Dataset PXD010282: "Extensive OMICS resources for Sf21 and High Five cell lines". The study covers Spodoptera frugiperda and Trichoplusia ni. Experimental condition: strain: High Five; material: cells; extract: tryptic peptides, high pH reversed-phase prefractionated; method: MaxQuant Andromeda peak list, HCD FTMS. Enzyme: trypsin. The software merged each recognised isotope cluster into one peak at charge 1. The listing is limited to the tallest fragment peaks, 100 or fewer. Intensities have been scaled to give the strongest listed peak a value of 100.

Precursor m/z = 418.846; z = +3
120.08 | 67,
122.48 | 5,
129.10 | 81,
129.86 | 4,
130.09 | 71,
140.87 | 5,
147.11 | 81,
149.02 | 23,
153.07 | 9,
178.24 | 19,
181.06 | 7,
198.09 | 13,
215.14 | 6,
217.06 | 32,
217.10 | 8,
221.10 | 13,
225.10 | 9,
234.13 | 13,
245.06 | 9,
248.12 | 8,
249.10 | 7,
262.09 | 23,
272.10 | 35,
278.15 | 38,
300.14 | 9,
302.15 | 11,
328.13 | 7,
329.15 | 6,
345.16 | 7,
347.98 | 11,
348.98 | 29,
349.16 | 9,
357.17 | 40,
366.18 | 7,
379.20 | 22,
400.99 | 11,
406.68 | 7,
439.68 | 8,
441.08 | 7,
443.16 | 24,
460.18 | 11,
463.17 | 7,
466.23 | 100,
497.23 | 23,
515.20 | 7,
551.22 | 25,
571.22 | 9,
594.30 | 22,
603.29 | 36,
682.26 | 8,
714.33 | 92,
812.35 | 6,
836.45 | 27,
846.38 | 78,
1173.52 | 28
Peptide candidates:
  M(ox)NFDQHSTMK	firm, 99%
PTMs: oxidation on M1 | Elemental formula: C51H79N15O18S2 | Share of listed intensity explained: 64% | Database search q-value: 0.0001 | Species: Trichoplusia ni | Order not fixed by the main ion series: M1-N2
Annotation: y1+ (147.11), y2+ (278.15), y3+ (379.20), y4+ (466.23), y5+ (603.29), y5++ (302.15), y6++ (366.18), y7+ (846.38), y8++ (497.23), b2+ (262.09), y1-H2O+ (129.10), y1-NH3+ (130.09), y6-NH3+ (714.33), y6-H2O++ (357.17), b2-CH4SO+ (198.09), b2-NH3+ (245.06), b3-CH4SO+ (345.16), b4-CH4SO+ (460.18), int(HS) (225.10), imm. F (120.08)